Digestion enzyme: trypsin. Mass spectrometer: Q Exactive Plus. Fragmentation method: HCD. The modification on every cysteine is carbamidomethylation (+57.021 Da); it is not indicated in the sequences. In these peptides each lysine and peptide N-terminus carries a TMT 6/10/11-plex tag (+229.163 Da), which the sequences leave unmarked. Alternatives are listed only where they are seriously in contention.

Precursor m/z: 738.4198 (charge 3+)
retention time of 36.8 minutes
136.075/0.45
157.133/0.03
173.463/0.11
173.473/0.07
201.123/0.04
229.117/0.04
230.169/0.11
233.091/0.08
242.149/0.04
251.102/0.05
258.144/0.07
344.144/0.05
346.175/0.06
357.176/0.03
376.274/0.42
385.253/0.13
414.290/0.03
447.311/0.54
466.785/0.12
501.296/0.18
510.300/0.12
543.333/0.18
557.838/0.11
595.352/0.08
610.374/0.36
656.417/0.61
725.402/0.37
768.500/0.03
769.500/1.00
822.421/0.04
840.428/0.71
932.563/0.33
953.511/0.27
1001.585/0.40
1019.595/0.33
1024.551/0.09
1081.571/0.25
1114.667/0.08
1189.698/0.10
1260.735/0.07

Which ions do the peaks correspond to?
376.274 y1
447.311 y2
610.374 y3
725.402 y4
840.428 y5
953.511 y6
1024.551 y7
1081.571 y8
414.290 b2
543.333 b3
656.417 b4
769.500 b5
932.563 b6
1019.595 b7
1189.698 b9
1260.735 b10
822.421 y5-H2O
1001.585 b7-H2O
1114.667 b8-H2O
201.123 internal SL
229.117 internal LD
233.091 internal YS-H2O
242.149 internal LGA
251.102 internal YS
258.144 internal SLG
344.144 internal LDD
357.176 internal GALD
136.075 imm Y
230.169 cleaved tag

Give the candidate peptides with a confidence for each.
1) ALELLYSLGALDDYAK (0.99)